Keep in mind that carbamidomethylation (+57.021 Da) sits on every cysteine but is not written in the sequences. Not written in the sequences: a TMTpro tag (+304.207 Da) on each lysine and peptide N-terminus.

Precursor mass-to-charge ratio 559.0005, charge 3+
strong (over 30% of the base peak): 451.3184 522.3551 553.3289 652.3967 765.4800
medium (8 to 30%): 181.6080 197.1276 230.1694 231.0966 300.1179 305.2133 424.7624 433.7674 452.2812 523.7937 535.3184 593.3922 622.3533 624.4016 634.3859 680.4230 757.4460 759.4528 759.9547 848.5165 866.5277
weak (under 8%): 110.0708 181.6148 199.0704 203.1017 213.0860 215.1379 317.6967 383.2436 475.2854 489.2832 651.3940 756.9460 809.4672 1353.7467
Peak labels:
mz,ion
451.3184,y1
522.3551,y2
593.3922,y3
680.4230,y4
809.4672,y5
452.2812,b1
553.3289,b2
652.3967,b3
765.4800,b4
866.5277,b5
535.3184,b2-H2O
634.3859,b3-H2O
848.5165,b5-H2O
624.4016,a3
197.1276,LT-H2O internal
203.1017,TE-CO internal
213.0860,TE-H2O internal
215.1379,LT internal
231.0966,TE internal
305.2133,whole tag
Ranking:
  FTVLTESAAK [99%]
Modifications: only the fixed ones; Theoretical neutral mass: 1673.9849 Da; Matched intensity: 74%; Bonds covered: 9 of 9; Protein match: Neurofilament light polypeptide (NEFL, P07196); Protein's organism: Homo sapiens; Residues the ladder does not order: none

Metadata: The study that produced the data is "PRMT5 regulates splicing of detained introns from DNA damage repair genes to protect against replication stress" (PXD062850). Organism: Homo sapiens. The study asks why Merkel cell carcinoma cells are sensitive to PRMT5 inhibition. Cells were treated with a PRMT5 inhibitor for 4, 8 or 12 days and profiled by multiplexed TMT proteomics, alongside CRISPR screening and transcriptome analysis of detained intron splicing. Sample details: material: Merkel cell carcinoma cells. Proteins were digested with trypsin. Spectra were recorded on Orbitrap Eclipse using HCD fragmentation.